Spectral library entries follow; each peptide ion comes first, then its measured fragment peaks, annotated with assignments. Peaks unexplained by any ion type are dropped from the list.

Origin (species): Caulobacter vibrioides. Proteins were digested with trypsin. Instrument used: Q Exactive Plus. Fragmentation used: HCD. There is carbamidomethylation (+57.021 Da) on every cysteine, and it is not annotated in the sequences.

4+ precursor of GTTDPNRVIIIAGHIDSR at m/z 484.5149
141.066 12 (b2-H2O)
158.093 4 (y1-NH3)
159.076 20 (b2)
175.119 9 (y1)
189.087 5 (int. TD-CO)
195.087 10 (int. GH)
217.082 9 (int. TD)
262.151 100 (y2)
314.162 21 (y5++)
342.675 12 (y6++)
377.178 24 (y3)
378.192 17 (y7++)
434.736 14 (y8++)
467.273 5 (int. PNRV)
490.261 29 (y4)
520.971 38 (y14+++)
521.305 43 (y14+++ 13C)
580.357 13 (int. PNRVI)
627.325 12 (y5)
684.342 31 (y6)
693.443 14 (int. PNRVII)
755.375 40 (y7)
780.948 9 (y14++)
868.459 17 (y8)
Estimated confidence: 99%

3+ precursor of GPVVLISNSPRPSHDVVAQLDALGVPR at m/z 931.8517
226.155 24 (a3)
254.150 57 (b3)
272.172 12 (y2)
325.224 37 (a4)
353.217 34 (b4)
367.236 10 (int. LGVP)
428.261 6 (y4)
438.308 32 (a5)
466.301 38 (b5)
551.392 8 (a6)
579.391 7 (b6)
612.380 36 (y6)
727.415 10 (y7)
840.496 9 (y8)
913.485 6 (b18++)
964.027 10 (y18++)
968.554 7 (y9)
1007.548 8 (y19++)
1039.591 18 (y10)
1064.565 27 (y20++)
1099.576 11 (y21-NH3++)
1108.081 100 (y21++)
1138.672 9 (y11)
1164.626 96 (y22++)
1221.167 78 (y23++)
1237.724 9 (y12)
1270.707 36 (y24++)
Estimated confidence: 99%

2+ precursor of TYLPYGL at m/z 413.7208
70.066 22 (imm P)
86.097 100 (imm L/I)
132.102 64 (y1)
136.076 41 (imm Y)
189.123 42 (y2)
237.122 14 (a2)
265.118 21 (b2)
Estimated confidence: 90%